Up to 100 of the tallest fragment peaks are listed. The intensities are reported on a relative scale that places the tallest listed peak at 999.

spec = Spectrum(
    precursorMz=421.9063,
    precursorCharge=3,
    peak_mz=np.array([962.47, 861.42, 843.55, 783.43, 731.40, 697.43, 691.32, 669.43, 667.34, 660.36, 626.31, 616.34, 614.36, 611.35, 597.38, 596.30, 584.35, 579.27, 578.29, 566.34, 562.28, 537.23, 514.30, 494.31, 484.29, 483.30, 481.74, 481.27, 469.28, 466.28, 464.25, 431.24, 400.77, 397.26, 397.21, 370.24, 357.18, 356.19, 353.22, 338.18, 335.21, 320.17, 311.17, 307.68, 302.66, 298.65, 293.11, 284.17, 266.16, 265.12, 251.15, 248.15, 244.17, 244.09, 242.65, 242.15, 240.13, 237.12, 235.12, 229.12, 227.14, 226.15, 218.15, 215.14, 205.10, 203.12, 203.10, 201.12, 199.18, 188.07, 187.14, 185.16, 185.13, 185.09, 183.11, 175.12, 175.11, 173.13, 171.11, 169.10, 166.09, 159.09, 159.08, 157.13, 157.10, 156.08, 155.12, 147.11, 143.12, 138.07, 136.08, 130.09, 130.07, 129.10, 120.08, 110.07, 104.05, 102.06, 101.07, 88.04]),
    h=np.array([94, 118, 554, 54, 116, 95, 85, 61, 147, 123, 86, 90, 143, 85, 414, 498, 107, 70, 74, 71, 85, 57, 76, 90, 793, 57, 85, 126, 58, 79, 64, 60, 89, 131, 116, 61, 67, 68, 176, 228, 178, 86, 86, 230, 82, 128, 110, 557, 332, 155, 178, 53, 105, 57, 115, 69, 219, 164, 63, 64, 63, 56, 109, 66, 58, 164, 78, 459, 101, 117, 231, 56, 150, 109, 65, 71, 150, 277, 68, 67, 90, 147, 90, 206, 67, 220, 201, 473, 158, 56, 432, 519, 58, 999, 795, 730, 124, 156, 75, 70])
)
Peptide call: (-17.03)-QKLQDALSLHK
How sure: 0.99
Alternative assignments: none in contention
Modified residues: cyclisation to pyroglutamate on the N-terminus; Calculated monoisotopic mass: 1262.6983 Da; Precursor mass error: -1.0 ppm; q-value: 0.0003; Protein match: Spectrin beta chain (NEMVEDRAFT_v1g165235, A7S1C0); Organism: Nematostella vectensis; Measured neutral mass: 1262.697 Da
Fragment ions: 88.04 -> imm. D, 101.07 -> imm. Q, 110.07 -> imm. H, 129.10 -> y1-H2O, 130.09 -> y1-NH3, 147.11 -> y1, 240.13 -> b2, 242.65 -> y4++, 266.16 -> y2-H2O, 284.17 -> y2, 298.65 -> b5++, 320.17 -> internal SLH-H2O, 335.21 -> b3-H2O, 338.18 -> internal SLH, 353.22 -> b3, 357.18 -> internal LQD, 370.24 -> internal KLQ, 397.26 -> y3, 464.25 -> b4-NH3, 466.28 -> y4-H2O, 481.27 -> b4, 484.29 -> y4, 578.29 -> b5-H2O, 579.27 -> b5-NH3, 596.30 -> b5, 597.38 -> y5, 667.34 -> b6, 783.43 -> y7

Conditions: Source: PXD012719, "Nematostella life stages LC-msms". Species of origin: Nematostella vectensis. Digestion of the proteins employed trypsin. Tandem mass spectra were obtained on Q Exactive. These are deconvoluted peaks, so an ion of higher charge, the precursor included, can appear at its 1+ m/z.